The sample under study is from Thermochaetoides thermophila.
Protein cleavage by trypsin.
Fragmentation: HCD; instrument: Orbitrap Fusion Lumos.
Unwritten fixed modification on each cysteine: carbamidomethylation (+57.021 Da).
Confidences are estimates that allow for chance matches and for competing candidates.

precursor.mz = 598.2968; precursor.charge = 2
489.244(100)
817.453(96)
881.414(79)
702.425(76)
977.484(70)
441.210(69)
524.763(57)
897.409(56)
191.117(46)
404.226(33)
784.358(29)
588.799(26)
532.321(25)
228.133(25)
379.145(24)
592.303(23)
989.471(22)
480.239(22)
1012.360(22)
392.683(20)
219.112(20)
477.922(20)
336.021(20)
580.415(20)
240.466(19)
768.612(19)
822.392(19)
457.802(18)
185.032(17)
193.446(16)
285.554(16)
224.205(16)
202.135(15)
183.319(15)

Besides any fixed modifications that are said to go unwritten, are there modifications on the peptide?
None.

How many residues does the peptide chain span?
The peptide has 10 residues.

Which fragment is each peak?
404.226 y3 +TQR | 532.321 y4 +K | 702.425 y6 +GL | 817.453 y7 +D | 977.484 y8 +C | 489.244 y8++ | 524.763 y9++ +A | 219.112 b2 +FA | 379.145 b3 +C | 480.239 y8-H2O++ | 191.117 a2

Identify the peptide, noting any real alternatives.
FACDGLKTQR
Confidence in the match: 99%
Other candidates: none found

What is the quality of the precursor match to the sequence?
Expected m/z 598.2980; deviation -2.1 ppm.

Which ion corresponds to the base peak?
That peak, m/z 489.244, is y8++: the last 8 residues (CDGLKTQR), charge 2+.